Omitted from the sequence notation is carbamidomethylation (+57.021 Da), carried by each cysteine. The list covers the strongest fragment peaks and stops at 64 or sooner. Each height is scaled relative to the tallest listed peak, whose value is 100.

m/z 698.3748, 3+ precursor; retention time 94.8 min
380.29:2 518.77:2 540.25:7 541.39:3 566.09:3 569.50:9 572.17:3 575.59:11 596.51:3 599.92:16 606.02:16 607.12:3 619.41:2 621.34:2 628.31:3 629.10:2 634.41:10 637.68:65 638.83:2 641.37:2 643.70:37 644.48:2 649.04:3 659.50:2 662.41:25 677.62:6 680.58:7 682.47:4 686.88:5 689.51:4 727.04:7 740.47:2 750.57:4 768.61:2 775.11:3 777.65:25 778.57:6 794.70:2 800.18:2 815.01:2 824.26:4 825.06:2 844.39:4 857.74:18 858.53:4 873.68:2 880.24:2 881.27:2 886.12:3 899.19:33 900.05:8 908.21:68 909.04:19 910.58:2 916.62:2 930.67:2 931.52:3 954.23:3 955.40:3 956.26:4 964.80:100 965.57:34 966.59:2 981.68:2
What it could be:
  SVIQKALGGEDVRVTCTLF: 99%
Calculated monoisotopic mass: 2092.0987 Da | Precursor error: +1.9 ppm | Bonds covered: 7 of 18 | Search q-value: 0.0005 | From protein: Alpha-2-HS-glycoprotein (AHSG, P12763) | Residues: 233-251 | Organism: Bos taurus | Precursor neutral mass: 2092.103 Da | Specificity: one end was not made by the enzyme
Fragment ions: 964.80 b18++; 908.21 b17++; 643.70 b18+++; 899.19 b17-H2O++; 777.65 b15++; 857.74 b16++; 606.02 b17+++; 540.25 y4; 727.04 b14++; 954.23 y17++; 541.39 y4 isotope; 649.04 y11++; 641.37 y5

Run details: Organism(s): Homo sapiens. Recorded for this sample: method: Orbitrap Fusion Lumos, chymotrypsin digest, CID. Proteins were proteolysed with chymotrypsin. Fragmentation | CID. Fragment masses are of low resolution, good to about 0.5 m/z.